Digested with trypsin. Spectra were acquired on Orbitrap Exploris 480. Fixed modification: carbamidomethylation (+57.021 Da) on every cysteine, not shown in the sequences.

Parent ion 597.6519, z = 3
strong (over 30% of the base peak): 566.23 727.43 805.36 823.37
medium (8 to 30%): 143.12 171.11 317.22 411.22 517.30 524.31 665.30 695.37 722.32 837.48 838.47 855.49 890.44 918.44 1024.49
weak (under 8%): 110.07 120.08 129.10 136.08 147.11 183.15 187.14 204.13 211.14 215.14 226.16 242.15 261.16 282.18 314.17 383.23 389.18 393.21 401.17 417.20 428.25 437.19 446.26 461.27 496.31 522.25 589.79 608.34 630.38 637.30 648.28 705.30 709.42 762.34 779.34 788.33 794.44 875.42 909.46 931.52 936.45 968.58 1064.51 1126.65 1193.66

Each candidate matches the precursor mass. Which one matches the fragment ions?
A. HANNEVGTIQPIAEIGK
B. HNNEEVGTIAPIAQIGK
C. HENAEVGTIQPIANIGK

Best fit: A
A count of matched b and y ions gives 18 for A, 3 for B and 3 for C.

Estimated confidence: 99%
Fragment assignments: imm(H) = 110.07, y1-H2O+ = 129.10, int IG-CO = 143.12, y1+ = 147.11, int IG = 171.11, int PI-CO = 183.15, int TI-CO = 187.14, y2+ = 204.13, int PI = 211.14, int TI = 215.14, int IQ = 242.15, int PIA = 282.18, int IAE = 314.17, y3+ = 317.22, int PIAE = 411.22, y8++ = 428.25, b4+ = 437.19, y4+ = 446.26, y5+ = 517.30, int PIAEI = 524.31, b5+ = 566.23, y6+ = 630.38, a6+ = 637.30, b6-NH3+ = 648.28, b6+ = 665.30, b7-NH3+ = 705.30, y7-H2O+ = 709.42, b7+ = 722.32, y7+ = 727.43, b8-H2O+ = 805.36, b8+ = 823.37, y8-H2O+ = 837.48, y8-NH3+ = 838.47, y8+ = 855.49, b9-H2O+ = 918.44, b9+ = 936.45, y9+ = 968.58, b10+ = 1064.51, y11+ = 1126.65